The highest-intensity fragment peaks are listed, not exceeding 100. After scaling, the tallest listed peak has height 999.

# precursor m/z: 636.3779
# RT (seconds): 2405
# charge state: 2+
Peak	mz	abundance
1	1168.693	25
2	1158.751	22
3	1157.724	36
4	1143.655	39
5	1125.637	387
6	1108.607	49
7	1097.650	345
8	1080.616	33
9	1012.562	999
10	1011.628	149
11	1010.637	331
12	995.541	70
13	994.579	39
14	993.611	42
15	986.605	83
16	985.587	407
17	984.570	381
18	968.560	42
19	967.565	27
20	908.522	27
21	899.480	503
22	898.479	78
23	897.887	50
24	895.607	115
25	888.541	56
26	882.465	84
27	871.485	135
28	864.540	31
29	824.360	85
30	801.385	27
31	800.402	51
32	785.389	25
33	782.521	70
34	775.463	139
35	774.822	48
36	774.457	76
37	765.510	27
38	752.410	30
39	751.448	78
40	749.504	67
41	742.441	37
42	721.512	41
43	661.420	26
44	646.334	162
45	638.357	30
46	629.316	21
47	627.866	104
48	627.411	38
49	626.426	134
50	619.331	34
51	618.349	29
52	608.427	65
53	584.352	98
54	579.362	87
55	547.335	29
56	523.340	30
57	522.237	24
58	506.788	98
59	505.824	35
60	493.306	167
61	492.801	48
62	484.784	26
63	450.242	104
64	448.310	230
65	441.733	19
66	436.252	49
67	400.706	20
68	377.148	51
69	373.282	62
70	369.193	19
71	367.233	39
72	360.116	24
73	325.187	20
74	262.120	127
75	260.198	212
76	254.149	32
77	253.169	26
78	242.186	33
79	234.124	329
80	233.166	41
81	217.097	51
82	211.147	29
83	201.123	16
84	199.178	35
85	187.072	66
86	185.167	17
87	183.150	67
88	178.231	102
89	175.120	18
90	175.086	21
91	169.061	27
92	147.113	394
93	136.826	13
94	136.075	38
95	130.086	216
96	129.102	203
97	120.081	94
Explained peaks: 120.081 (imm(F)) | 129.102 (y1-H2O) | 130.086 (y1-NH3) | 147.113 (y1) | 234.124 (a2) | 242.186 (y2-H2O) | 254.149 (internal PGV) | 260.198 (y2) | 262.120 (b2) | 360.116 (b3-NH3) | 367.233 (internal PGVL) | 373.282 (y3) | 377.148 (b3) | 400.706 (b7^2) | 441.733 (b8-NH3^2) | 448.310 (y8^2) | 450.242 (b8^2) | 505.824 (y9^2) | 506.788 (b9^2) | 579.362 (y10^2) | 626.426 (y6) | 627.866 (precursor-NH3^2) | 629.316 (b5-NH3) | 646.334 (b5) | 765.510 (y7-NH3) | 782.521 (y7) | 800.402 (b7) | 871.485 (a8) | 895.607 (y8) | 899.480 (b8) | 984.570 (a9) | 993.611 (y9-NH3) | 995.541 (b9-NH3) | 1010.637 (y9) | 1012.562 (b9) | 1097.650 (a10) | 1108.607 (b10-NH3) | 1125.637 (b10) | 1157.724 (y10)
Possible sequences:
1. NFDLRPGVLIK [0.99]
Molecular formula: C59H98N16O15; Monoisotopic mass: 1270.7398 Da; Error: +1.2 ppm; Share of listed intensity explained: 67%; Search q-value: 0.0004; Order taken from the database: P6-G7

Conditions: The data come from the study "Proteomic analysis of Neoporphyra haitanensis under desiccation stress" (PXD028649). The material is from Pyropia haitanensis. Digestion of the proteins employed trypsin. These are HCD spectra acquired on Orbitrap Fusion Lumos.